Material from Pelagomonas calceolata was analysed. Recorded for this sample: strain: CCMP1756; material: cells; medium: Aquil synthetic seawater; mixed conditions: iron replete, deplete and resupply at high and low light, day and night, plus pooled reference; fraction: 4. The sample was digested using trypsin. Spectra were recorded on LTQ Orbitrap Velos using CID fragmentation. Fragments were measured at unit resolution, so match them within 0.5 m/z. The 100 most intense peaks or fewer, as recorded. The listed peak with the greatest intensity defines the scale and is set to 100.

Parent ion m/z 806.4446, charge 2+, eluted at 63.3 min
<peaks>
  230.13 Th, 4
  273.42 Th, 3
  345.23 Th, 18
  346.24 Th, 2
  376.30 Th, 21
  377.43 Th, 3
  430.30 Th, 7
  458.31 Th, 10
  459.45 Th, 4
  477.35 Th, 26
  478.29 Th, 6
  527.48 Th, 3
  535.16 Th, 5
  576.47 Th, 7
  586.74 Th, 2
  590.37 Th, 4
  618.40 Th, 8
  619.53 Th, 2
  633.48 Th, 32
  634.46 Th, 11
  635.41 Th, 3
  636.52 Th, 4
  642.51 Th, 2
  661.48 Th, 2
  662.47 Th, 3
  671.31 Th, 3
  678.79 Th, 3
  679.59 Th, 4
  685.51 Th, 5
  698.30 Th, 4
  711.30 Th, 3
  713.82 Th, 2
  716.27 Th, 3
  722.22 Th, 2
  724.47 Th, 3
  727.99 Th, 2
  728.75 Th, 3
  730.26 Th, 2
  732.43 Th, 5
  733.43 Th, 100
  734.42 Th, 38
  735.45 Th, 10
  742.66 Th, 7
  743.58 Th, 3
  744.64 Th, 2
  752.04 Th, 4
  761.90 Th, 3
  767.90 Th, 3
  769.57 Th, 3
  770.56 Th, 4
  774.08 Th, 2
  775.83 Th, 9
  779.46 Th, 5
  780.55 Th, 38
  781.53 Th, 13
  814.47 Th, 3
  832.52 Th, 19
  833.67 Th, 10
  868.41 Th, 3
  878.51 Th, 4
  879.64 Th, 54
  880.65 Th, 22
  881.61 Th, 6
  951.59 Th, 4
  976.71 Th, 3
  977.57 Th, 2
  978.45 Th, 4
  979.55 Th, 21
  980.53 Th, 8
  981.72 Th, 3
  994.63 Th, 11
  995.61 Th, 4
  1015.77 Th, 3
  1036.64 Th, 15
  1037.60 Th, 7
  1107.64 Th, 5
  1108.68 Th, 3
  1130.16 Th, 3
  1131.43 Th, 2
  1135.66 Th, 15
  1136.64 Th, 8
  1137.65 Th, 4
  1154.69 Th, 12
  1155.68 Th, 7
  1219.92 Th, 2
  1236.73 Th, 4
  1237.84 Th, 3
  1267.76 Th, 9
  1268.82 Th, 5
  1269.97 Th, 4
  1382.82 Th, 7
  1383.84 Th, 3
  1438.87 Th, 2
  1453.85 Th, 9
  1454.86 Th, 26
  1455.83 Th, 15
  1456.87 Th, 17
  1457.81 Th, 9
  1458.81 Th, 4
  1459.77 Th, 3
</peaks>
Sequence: [+229.1629]-DLC[+57.0215]DVFGVTK[+229.1629]
Certainty: near certain, 99%
Other possibilities: none found
Modifications: a TMT 6/10/11-plex tag on the N-terminus, carbamidomethylation on C3 and a TMT 6/10/11-plex tag on K10; Calculated mass: 1610.8744 Da; Bonds covered: 9 of 9; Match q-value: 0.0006; Species: Pelagomonas calceolata; Stretches of unproven order: none
Fragment assignments: 733.43 b4, 879.64 y6, 780.55 y5, 734.42 b4 M+1, 633.48 y4, 477.35 y2, 880.65 y6 M+1, 979.55 b6, 376.30 y1, 832.52 b5, 345.23 b1, 1036.64 b7, 1135.66 b8, 781.53 y5 M+1, 1154.69 y8, 994.63 y7, 833.67 b5 M+1, 458.31 b2, 1267.76 y9, 980.53 b6 M+1, 618.40 b3, 430.30 a2, 576.47 y3, 1155.68 y8 M+1, 1037.60 b7 M+1, 478.29 y2 M+1, 1268.82 y9 M+1, 1107.64 a8, 951.59 a6, 1236.73 b9, 995.61 y7 M+1, 590.37 a3, 1237.84 b9 M+1, 814.47 b5-H2O, 377.43 y1 M+1, 976.71 y7-H2O, 619.53 b3 M+1